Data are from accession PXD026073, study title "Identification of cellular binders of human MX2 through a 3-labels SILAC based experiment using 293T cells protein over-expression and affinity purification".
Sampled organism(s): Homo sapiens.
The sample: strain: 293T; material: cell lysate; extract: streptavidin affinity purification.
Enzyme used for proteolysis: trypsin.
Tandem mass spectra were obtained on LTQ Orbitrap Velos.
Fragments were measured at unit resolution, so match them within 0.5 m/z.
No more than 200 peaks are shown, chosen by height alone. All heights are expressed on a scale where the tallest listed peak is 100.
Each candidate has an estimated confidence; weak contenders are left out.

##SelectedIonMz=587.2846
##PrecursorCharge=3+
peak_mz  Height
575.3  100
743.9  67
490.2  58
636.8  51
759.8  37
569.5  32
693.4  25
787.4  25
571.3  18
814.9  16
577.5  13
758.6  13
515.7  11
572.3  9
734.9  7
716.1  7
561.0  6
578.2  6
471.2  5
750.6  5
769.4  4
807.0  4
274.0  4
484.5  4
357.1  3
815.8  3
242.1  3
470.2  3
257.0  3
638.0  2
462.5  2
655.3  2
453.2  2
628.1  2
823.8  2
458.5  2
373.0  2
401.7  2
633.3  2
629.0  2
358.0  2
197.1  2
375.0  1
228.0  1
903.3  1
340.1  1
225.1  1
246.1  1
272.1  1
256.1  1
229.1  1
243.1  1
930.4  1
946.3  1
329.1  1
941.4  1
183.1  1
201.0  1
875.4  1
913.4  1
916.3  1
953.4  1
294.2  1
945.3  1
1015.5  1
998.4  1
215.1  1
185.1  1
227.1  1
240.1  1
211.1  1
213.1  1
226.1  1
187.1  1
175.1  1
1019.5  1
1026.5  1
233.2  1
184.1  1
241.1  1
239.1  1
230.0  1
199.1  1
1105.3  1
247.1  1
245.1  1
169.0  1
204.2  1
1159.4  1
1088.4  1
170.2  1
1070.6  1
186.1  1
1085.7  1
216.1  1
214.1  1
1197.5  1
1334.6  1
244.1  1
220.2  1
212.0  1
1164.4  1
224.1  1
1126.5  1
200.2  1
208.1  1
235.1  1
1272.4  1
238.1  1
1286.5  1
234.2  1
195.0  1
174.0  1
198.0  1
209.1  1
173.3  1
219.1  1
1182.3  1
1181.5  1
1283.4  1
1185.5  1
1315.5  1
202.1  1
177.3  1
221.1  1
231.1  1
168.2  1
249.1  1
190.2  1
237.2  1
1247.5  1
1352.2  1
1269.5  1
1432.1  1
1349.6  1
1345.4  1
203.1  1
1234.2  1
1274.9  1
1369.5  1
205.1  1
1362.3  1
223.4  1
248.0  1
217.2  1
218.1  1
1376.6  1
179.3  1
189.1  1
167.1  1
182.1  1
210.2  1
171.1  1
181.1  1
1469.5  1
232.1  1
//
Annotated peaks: 655.3 is y5, 515.7 is y8++ +NNF, 636.8 is y10++ +IE, 693.4 is y11++ +I, 743.9 is y12++ +T, 787.4 is y13++ +S, 274.0 is b2 +WS, 571.3 is y9-H2O++, 734.9 is y12-H2O++, 357.1 is b3-H2O, 470.2 is b4-H2O
Sequence: WSTIIENNFQEGH[Carbamidomethyl]K
How sure: 50%
Other contenders: WSTIIENNFQE[Carbamidomethyl]GHK (15%)
These differ only in where the modification sits.
Observed mass: 1758.832 Da